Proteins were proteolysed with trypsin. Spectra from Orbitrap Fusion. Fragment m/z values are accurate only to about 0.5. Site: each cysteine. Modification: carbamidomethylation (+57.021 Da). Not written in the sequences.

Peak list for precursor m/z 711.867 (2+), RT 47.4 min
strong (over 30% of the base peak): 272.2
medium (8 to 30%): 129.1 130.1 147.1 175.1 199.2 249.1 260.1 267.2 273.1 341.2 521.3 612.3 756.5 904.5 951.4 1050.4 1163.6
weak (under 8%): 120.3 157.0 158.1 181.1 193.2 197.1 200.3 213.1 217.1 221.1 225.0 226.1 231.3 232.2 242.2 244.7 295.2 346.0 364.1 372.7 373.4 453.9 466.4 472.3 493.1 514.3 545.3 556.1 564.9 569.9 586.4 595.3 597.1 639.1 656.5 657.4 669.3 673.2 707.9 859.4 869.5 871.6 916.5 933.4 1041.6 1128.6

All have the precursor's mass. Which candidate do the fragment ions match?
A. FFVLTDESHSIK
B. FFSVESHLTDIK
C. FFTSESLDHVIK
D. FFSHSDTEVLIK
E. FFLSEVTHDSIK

D, i.e. FFSHSDTEVLIK. Matched b and y ions per candidate: 8 for A, 10 for B, 9 for C, 14 for D and 7 for E.

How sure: 0.99
Peak labels:
129.1: y1-H2O
147.1: y1
242.2: y2-H2O
260.1: y2
267.2: a2
295.2: b2
373.4: y3
472.3: y4
521.3: y9++
564.9: y10++
904.5: y8
933.4: b8-H2O
951.4: b8
1041.6: y9
1050.4: b9
1128.6: y10
1163.6: b10